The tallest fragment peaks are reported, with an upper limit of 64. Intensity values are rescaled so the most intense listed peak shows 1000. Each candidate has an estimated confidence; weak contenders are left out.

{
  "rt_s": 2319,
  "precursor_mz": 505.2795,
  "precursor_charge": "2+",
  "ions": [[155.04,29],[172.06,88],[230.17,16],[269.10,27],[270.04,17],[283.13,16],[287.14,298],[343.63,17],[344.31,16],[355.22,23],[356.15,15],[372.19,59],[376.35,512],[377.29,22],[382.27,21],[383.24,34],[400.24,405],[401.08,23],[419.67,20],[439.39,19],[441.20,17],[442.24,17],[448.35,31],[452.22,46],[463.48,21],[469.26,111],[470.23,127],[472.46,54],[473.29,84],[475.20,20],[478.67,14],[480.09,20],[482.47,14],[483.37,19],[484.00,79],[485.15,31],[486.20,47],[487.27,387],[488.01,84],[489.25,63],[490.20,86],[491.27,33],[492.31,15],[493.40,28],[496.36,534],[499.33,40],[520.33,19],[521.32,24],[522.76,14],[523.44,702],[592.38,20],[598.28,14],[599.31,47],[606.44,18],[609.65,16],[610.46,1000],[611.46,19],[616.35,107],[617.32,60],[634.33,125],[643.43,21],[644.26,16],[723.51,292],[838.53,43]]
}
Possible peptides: {"NGDLSFK(tmt)": "confident"}
Modifications: a TMT 6/10/11-plex tag on K7; Mass error: +0.1 ppm; Bond coverage: 6 of 6; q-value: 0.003; Neutral mass: 1008.544 Da; Order not shown by the fragments: none
Marked peaks:
m/z 376.35: y1 +K(tmt)
m/z 523.44: y2 +F
m/z 610.46: y3 +S
m/z 723.51: y4 +L
m/z 838.53: y5 +D
m/z 448.35: y6^2 +G
m/z 172.06: b2 +NG
m/z 287.14: b3 +D
m/z 400.24: b4 +L
m/z 487.27: b5 +S
m/z 634.33: b6 +F
m/z 155.04: b2-17
m/z 269.10: b3-18
m/z 382.27: b4-18
m/z 383.24: b4-17
m/z 469.26: b5-18
m/z 470.23: b5-17
m/z 616.35: b6-18
m/z 372.19: a4
m/z 496.36: p-18^2
m/z 377.29: y1 isotope
m/z 401.08: b4 isotope
m/z 611.46: y3 isotope

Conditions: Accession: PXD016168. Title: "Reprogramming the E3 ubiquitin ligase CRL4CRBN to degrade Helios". Source species: Homo sapiens. Conditions of this sample: run type: fraction series; strain: Jurkat; material: cells; health: T-cell acute lymphoblastic leukemia cell line; time: 4 hours; tmt channels: vehicle (DMSO) x3, ALV1 1 µM, ALV2 1 µM; fraction: 15. Digest: trypsin. The instrument in this experiment was Orbitrap Fusion Lumos; ions were fragmented by CID. Fragment m/z values are accurate only to about 0.5.